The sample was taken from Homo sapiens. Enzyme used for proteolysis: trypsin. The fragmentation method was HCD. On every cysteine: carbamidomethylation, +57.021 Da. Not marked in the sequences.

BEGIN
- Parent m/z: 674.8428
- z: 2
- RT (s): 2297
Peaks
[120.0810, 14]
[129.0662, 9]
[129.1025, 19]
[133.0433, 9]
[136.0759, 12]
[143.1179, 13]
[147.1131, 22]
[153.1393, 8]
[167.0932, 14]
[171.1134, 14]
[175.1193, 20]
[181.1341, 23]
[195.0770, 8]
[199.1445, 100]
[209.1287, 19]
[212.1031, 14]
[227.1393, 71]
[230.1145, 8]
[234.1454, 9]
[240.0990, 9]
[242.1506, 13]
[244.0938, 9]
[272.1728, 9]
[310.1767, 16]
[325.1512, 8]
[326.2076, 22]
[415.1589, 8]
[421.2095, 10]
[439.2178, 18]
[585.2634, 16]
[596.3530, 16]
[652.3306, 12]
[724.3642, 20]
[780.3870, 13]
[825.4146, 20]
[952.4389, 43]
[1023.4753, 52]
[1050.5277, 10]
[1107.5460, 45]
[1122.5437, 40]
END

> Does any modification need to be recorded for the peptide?
Yes. Mods: acetylation on the N-terminus.

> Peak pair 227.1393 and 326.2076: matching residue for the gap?
The match is valine (V): gap 99.0683, residue mass 99.0684.

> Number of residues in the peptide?
12 amino acid residues.

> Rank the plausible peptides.
#1 (+42.01)-AIVAGDQNVEYK, confident

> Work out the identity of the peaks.
internal AG = 129.0662 | y1-H2O = 129.1025 | imm. Y = 136.0759 | internal VA-CO = 143.1179 | y1 = 147.1131 | internal VA = 171.1134 | a2 = 199.1445 | b2-H2O = 209.1287 | b2 = 227.1393 | internal DQ = 244.0938 | y2 = 310.1767 | b3 = 326.2076 | internal GDQN = 415.1589 | y3-H2O = 421.2095 | y3 = 439.2178 | y5 = 652.3306 | y6 = 780.3870 | y8 = 952.4389 | y9 = 1023.4753 | y10 = 1122.5437

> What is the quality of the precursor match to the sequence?
That is an error of +3.0 ppm, since the calculated m/z is 674.8408.

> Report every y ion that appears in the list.
y1, y2, y3, y5, y6, y8, y9 and y10.

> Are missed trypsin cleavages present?
Zero.

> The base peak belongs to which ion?
For m/z 199.1445, the assignment is a2: the first 2 residues (AI), charge 1+, minus CO.